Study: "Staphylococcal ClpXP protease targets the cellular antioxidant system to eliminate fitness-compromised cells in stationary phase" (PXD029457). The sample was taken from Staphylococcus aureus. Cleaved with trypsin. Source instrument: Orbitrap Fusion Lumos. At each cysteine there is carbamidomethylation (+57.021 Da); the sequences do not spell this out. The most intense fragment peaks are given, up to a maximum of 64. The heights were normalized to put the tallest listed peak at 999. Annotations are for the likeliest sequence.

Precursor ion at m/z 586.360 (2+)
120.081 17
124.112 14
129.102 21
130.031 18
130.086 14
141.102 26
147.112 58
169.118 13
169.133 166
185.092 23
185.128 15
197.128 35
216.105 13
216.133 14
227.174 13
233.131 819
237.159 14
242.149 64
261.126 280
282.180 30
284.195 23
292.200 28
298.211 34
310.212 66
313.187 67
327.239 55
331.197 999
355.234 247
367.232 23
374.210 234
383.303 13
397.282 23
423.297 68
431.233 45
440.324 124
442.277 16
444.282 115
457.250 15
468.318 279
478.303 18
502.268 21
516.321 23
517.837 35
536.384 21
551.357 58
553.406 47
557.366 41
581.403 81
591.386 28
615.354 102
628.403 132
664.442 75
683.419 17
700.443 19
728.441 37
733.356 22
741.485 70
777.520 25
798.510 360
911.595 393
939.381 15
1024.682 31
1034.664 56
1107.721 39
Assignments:
* 147.112 = y1
* 331.197 = y3
* 444.282 = y4
* 557.366 = y5
* 628.403 = y6
* 741.485 = y7
* 798.510 = y8
* 911.595 = y9
* 1024.682 = y10
* 261.126 = b2
* 374.210 = b3
* 431.233 = b4
* 615.354 = b6
* 728.441 = b7
* 129.102 = y1-H2O
* 130.086 = y1-NH3
* 216.133 = y2-H2O
* 313.187 = y3-H2O
* 197.128 = b2-CH4SO
* 310.212 = b3-CH4SO
* 367.232 = b4-CH4SO
* 551.357 = b6-CH4SO
* 664.442 = b7-CH4SO
* 777.520 = b8-CH4SO
* 233.131 = a2
* 700.443 = a7
* 185.092 = int(PS)
* 185.128 = int(LA)
* 227.174 = int(IL)
* 242.149 = int(GLA)
* 284.195 = int(ILG)
* 298.211 = int(LAL)
* 355.234 = int(LGLA)
* 397.282 = int(ILGL)
Best hit: M(ox)ILGLALIPSK
Confidence: almost certain
Chemical formula: C54H98N12O14S | Calculated mass: 1170.7046 Da | Matched intensity: 77% | Backbone bonds with an ion: 9 of 10 | From protein: Putative phosphoesterase SAV1015 (SAV1015, Q99V77) | Protein positions: 1-11 | Taxon: Staphylococcus aureus | Order not shown by the fragments: P9-S10